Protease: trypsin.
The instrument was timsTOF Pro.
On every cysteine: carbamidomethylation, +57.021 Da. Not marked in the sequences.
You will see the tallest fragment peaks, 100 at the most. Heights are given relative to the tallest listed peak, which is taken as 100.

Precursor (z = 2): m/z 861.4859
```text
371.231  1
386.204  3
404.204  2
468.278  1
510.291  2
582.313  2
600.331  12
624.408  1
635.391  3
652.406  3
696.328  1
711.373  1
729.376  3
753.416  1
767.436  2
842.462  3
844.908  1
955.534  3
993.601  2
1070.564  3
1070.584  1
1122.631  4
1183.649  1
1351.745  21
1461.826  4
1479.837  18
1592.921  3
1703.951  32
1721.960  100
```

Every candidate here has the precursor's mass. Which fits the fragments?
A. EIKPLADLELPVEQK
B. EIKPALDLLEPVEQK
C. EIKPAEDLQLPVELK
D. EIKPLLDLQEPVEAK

B fits best.

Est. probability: 99%
Ions assigned: [(371.231, "b_3"), (386.204, "y_3-18"), (468.278, "b_4"), (510.291, "PALDL internal"), (582.313, "y_5-18"), (600.331, "y_5"), (624.408, "a_6"), (652.406, "b_6"), (711.373, "y_6-18"), (729.376, "y_6"), (767.436, "b_7"), (842.462, "y_7"), (955.534, "y_8"), (993.601, "b_9"), (1070.564, "y_9"), (1122.631, "b_10"), (1183.649, "y_10"), (1351.745, "y_12"), (1461.826, "y_13-18"), (1479.837, "y_13"), (1592.921, "y_14"), (1721.960, "p")]